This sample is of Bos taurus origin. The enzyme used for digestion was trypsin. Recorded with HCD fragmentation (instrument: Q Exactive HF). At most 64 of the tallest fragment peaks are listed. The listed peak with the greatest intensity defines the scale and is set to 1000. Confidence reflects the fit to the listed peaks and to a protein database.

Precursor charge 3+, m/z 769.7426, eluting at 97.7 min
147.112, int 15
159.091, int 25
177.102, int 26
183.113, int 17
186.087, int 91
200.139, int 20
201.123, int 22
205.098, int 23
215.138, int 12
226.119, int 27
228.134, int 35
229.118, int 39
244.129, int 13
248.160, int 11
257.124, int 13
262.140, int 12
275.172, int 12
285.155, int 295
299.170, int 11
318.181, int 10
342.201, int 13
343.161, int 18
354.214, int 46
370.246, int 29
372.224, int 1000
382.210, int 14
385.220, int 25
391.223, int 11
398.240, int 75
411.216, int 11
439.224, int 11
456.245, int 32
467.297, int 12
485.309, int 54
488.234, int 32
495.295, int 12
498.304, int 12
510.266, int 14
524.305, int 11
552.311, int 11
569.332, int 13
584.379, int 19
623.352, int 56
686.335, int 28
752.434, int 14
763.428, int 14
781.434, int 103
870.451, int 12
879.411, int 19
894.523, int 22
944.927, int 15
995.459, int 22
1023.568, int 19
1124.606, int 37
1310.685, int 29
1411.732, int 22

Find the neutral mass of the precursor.
Result 2306.206 Da; calc: (m/z − 1.00728) × 3.

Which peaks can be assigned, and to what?
y1: 147.112
y2: 248.160
y3: 385.220
y4: 498.304
y6: 781.434
y6(2+): 391.223
y7: 894.523
y8: 1023.568
y9: 1124.606
y10: 1310.685
y11: 1411.732
b2: 229.118
b3: 342.201
b4: 456.245
b5: 569.332
y6-18: 763.428
y6-18(2+): 382.210
b4-17: 439.224
a2: 201.123
W immonium: 159.091

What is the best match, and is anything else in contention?
LDLNLGAQATWTELPWLHTK [99%]

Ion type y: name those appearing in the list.
y1, y2, y3, y4, y6, y7, y8, y9, y10 and y11.